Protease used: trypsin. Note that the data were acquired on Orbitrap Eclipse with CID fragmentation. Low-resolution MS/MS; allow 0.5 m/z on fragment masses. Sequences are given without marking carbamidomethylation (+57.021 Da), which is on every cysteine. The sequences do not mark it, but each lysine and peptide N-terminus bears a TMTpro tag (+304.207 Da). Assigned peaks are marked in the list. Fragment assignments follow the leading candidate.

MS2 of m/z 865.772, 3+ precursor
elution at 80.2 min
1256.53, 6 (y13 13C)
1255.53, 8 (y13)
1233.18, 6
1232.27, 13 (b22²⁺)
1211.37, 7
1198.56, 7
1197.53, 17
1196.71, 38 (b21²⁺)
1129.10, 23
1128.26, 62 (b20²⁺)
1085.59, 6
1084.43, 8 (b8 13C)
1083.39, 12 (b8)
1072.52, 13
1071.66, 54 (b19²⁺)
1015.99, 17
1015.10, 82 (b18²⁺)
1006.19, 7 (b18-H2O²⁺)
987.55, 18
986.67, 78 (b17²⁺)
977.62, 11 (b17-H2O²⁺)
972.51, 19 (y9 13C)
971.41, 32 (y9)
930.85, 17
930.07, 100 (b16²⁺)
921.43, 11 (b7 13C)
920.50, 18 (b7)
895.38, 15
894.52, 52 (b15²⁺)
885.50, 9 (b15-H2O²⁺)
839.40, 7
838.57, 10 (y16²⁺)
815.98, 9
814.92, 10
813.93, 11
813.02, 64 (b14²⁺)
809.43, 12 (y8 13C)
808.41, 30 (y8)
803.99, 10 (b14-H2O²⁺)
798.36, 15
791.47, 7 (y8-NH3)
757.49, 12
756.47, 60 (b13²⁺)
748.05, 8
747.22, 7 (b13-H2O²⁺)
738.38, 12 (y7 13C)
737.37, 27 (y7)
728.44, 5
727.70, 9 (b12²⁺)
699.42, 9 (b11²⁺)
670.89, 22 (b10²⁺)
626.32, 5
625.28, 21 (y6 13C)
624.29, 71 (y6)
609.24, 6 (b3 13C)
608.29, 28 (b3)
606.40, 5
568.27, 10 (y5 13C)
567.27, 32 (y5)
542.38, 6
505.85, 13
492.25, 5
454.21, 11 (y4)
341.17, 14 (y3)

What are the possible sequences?
DTSPGSAYQEGGGLYALGLIHAN, probability 0.99

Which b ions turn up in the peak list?
b3, b7, b8, b10, b11, b12, b13, b14, b15, b16, b17, b18, b19, b20, b21 and b22.

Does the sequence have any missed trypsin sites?
None present.

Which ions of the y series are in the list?
y3, y4, y5, y6, y7, y8, y9, y13 and y16.

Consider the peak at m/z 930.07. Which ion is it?
m/z 930.07: b16²⁺, the first 16 residues (DTSPGSAYQEGGGLYA), charge 2+.